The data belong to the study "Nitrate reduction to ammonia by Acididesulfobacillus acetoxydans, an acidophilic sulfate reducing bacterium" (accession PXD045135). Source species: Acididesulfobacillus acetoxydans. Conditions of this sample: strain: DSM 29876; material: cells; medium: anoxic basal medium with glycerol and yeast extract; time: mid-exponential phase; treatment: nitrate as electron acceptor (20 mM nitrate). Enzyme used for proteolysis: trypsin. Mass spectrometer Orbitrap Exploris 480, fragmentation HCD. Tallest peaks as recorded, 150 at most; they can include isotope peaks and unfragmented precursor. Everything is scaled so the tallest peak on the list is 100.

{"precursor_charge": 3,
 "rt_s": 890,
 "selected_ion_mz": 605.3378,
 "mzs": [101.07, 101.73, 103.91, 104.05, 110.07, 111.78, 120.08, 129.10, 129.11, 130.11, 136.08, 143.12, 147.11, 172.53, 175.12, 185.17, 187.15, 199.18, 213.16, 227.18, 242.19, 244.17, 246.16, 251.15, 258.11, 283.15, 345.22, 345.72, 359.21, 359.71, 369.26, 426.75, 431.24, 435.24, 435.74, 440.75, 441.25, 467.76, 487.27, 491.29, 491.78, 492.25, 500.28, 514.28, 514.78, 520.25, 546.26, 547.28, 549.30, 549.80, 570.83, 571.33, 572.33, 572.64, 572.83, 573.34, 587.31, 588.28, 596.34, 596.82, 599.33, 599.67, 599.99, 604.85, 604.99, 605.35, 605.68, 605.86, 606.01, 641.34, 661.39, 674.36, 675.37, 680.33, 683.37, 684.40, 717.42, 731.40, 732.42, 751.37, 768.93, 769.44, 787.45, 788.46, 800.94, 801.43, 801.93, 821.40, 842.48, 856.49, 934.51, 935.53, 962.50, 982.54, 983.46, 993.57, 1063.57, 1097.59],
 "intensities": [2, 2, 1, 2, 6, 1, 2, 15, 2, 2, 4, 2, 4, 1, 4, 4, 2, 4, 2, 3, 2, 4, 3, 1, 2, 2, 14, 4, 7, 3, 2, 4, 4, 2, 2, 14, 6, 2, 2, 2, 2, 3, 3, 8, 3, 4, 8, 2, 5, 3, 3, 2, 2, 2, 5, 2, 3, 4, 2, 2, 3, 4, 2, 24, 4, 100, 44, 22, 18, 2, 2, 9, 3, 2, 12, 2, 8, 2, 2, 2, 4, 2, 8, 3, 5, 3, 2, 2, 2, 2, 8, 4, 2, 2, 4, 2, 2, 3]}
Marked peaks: {"175.12": "y1 +R", "431.24": "y4 +AQG", "546.26": "y5 +D", "674.36": "y6 +K", "787.45": "y7 +L", "934.51": "y8 +F", "467.76": "y8²⁺", "1097.59": "y9 +Y", "549.30": "y9²⁺", "213.16": "b2 +LV", "369.26": "b3 +R", "717.42": "b6 +NPH", "359.21": "b6²⁺", "440.75": "b7²⁺ +Y", "514.28": "b8²⁺ +F", "570.83": "b9²⁺ +L", "683.37": "b11-H2O²⁺", "185.17": "a2", "599.33": "precursor-H2O³⁺", "599.67": "precursor-NH3³⁺", "242.19": "internal LK", "101.07": "Imm-Q", "110.07": "Imm-H", "120.08": "Imm-F", "129.11": "Imm-R", "136.08": "Imm-Y", "359.71": "b6²⁺ M+1", "441.25": "b7²⁺ M+1", "514.78": "b8²⁺ M+1", "549.80": "y9²⁺ M+1", "571.33": "b9²⁺ M+1"}
Best candidate: LVRNPHYFLKDAQGR (99%)
Modified residues: none; Formula: C82H128N26O21; Explained intensity: 28%; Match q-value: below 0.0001; Source protein: Heme-binding protein A (DEACI_2838, A0A8S0Y3K4); Location: 242-256; Protein's organism: Acididesulfobacillus acetoxydans; Measured neutral mass: 1812.992 Da